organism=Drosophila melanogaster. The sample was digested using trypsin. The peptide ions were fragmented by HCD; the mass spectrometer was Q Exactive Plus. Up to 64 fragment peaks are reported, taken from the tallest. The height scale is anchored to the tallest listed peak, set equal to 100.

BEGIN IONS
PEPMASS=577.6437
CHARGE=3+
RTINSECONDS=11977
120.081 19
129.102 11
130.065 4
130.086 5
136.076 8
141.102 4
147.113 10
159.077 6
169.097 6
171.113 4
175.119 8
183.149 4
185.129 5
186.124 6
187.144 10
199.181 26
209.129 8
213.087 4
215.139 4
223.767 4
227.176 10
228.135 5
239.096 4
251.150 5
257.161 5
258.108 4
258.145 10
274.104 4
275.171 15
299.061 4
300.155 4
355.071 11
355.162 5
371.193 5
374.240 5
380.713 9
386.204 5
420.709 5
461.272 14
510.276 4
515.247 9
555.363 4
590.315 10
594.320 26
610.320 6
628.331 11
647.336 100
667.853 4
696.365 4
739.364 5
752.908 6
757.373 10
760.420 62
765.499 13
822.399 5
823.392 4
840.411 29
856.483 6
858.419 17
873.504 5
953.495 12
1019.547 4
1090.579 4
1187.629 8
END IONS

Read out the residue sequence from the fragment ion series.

The precursor is at m/z 577.6437, its charge is 3+, and its neutral mass is 1729.909 Da.

y ladder, starting at 19.018 for water plus a proton, read from the C-terminus:
y1 147.113: +128.095 = K
y2 275.171: +128.058 = Q
y3 374.240: +99.069 = V
y4 461.272: +87.032 = S
y5 590.315: +129.043 = E
y6 647.336: +57.021 = G
y7 760.420: +113.084 = L/I
y8 873.504: +113.084 = L/I
Gap from the last y ion to MH+: 857.41 = an unresolved gap

The b series goes from the N-terminus, and its starting value is a proton (1.007):
b2 159.077: +158.070 = tentatively A + S, or G + T, order unknown
b3 258.145: +99.068 = V
b4 386.204: +128.059 = Q
b5 515.247: +129.043 = E
b6 628.331: +113.084 = L/I
b7 757.373: +129.042 = E
b8 858.419: +101.046 = T

Partial sequence: [158.070 Da]VQELETLLGESVQK. L is written for L/I.

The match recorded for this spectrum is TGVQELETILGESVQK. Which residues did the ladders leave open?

TG accounts for the 158.070 gap (calc. 158.069).
Total: 1729.910 Da calculated, 1729.909 Da from the precursor.

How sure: firm, 99%
Fragment annotation: y1-H2O at 129.102, y1-NH3 at 130.086, y1 at 147.113, b2 at 159.077, internal-LG at 171.113, internal-TI-CO at 187.144, internal-IL-CO at 199.181, internal-TI at 215.139, internal-IL at 227.176, internal-VQ at 228.135, y2-H2O at 257.161, internal-QE at 258.108, b3 at 258.145, internal-GES at 274.104, y2 at 275.171, internal-LGE at 300.155, internal-QEL at 371.193, y3 at 374.240, y7(2+) at 380.713, b4 at 386.204, y4 at 461.272, b5 at 515.247, y5 at 590.315, b6-H2O at 610.320, b6 at 628.331, y6 at 647.336, b7-H2O at 739.364, b7 at 757.373, y7 at 760.420, b8-H2O at 840.411, y8-NH3 at 856.483, b8 at 858.419, y8 at 873.504, b9-H2O at 953.495